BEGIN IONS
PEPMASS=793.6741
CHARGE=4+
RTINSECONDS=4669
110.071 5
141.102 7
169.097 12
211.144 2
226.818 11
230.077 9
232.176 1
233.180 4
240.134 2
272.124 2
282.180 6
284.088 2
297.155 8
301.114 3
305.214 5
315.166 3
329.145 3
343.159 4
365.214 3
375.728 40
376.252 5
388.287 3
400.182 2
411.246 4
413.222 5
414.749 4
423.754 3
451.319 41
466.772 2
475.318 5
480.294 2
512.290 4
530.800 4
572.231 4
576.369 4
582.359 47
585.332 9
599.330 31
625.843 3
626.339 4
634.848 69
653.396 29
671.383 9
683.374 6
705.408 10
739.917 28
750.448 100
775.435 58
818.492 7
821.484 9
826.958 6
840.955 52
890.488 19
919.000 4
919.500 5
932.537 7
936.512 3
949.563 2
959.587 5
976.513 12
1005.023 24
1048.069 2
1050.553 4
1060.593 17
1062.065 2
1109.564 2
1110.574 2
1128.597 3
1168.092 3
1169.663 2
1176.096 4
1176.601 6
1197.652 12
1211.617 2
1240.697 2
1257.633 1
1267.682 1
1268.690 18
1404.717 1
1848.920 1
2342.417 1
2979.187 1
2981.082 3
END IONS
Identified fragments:
110.071  immonium H
141.102  internal-AP-CO
169.097  internal-AP
211.144  internal-PL
230.077  internal-ND
240.134  internal-APA
272.124  internal-VGD
282.180  internal-APL
301.114  internal-NDA
305.214  tag ion
329.145  internal-VGDG
343.159  internal-IND
375.728  y4^2+
376.252  b1
400.182  internal-DGIN
411.246  y5^2+
413.222  internal-PLAM
451.319  y1
475.318  b2
512.290  internal-PLAMV
576.369  b3
582.359  y2
599.330  b8^2+
625.843  b9-H2O^2+
626.339  b9-NH3^2+
634.848  b9^2+
653.396  y3
683.374  b10^2+
705.408  b4
739.917  b11^2+
750.448  y4
775.435  b12^2+
818.492  b5
821.484  y5
840.955  b13^2+
890.488  b14^2+
919.000  b15^2+
919.500  b15^2+ isotope
932.537  b6
936.512  y6
976.513  b16^2+
1005.023  b17^2+
1050.553  y7
1060.593  b7
1169.663  a8
1176.096  b20^2+
1176.601  b20^2+ isotope
1197.652  b8
1211.617  b21^2+
1240.697  a9
1268.690  b9
Proposed peptide: (tmtpro)-AVTELNQHAPLAMVGDGINDAPAMK(tmtpro) (near certain)
Modified residues: a TMTpro tag on the N-terminus and a TMTpro tag on K25
Molecular formula: C125[13C]14H229N33[15N]4O42S2
Monoisotopic mass: 3170.6713 Da
Precursor error: -1.3 ppm
Share of listed intensity explained: 87%
Bond coverage: 24 of 24
Neutral mass: 3170.667 Da
Order taken from the database: none

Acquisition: Protease used: trypsin. Run on Orbitrap Fusion Lumos.